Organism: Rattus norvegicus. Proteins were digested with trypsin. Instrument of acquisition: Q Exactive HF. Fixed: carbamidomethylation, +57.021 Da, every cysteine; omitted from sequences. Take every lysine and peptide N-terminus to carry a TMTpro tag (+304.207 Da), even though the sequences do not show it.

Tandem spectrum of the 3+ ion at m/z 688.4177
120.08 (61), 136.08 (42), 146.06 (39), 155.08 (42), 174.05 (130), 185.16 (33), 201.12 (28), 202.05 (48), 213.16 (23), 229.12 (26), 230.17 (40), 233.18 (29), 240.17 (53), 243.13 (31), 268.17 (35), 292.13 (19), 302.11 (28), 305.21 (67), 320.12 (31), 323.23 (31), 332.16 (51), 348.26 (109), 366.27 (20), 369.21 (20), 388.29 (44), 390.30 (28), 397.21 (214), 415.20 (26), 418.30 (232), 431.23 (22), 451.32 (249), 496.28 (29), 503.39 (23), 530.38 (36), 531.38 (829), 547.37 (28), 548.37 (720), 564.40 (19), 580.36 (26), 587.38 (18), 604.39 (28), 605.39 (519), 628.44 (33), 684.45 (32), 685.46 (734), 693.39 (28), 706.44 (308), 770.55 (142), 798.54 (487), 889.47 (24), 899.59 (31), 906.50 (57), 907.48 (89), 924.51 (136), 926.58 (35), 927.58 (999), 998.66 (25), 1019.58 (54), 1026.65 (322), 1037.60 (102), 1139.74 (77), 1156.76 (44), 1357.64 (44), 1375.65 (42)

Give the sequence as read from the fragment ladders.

Converting the precursor at m/z 688.4177 (3+) to neutral mass gives 2062.231 Da.

y ladder as read from the C-terminus, with water plus a proton (19.018) as the base:
y1 451.32: +432.30 = K(+304.21)
y2 548.37: +97.05 = P
y3 605.39: +57.02 = G
y4 706.44: +101.05 = T
y? 924.51: +218.07 = a gap that may be A + M(+15.99), or M + S (this step gives no order)
y? 1037.60: +113.09 = L/I
MH+ - last y ion: 1025.64 = a gap (residues unknown)

The b series goes from the N-terminus, and its starting value is a proton (1.007):
b1 418.30: +417.29 = L/I with the terminal +304.21
b2 531.38: +113.08 = L/I
b3 628.44: +97.06 = P
b4 685.46: +57.02 = G
b5 798.54: +113.08 = L/I
b6 927.58: +129.04 = E
b7 1026.65: +99.07 = V
b8 1139.74: +113.09 = L/I

These steps get as far as LLPGLEVL(218.07 Da)TGPK, leaving the gaps open. I and L are not distinguished.

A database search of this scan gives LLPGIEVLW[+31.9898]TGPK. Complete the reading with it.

218.07: W[+31.9898], 218.069 by calculation
Its calculated mass is 2062.232 Da, and the precursor gives 2062.231.

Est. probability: 90%
Peak labels: internal PG (155.08); internal VL-CO (185.16); internal EV-CO (201.12); internal VL (213.16); internal EV (229.12); internal IE (243.13); internal LPG (268.17); internal W[+31.9898]T-CO (292.13); internal W[+31.9898]T-H2O (302.11); cleaved tag (305.21); internal W[+31.9898]T (320.12); internal LW[+31.9898] (332.16); a1 (390.30); internal PGIE (397.21); b1 (418.30); internal VLW[+31.9898] (431.23); y1 (451.32); internal PGIEV (496.28); a2 (503.39); b2 (531.38); y2 (548.37); y3-H2O (587.38); y3 (605.39); b3 (628.44); b4 (685.46); y4 (706.44); a5 (770.55); b5 (798.54); a6 (899.59); y5-H2O (906.50); y5-NH3 (907.48); y5 (924.51); b6 (927.58); a7 (998.66); y6-H2O (1019.58); b7 (1026.65); y6 (1037.60); b8 (1139.74)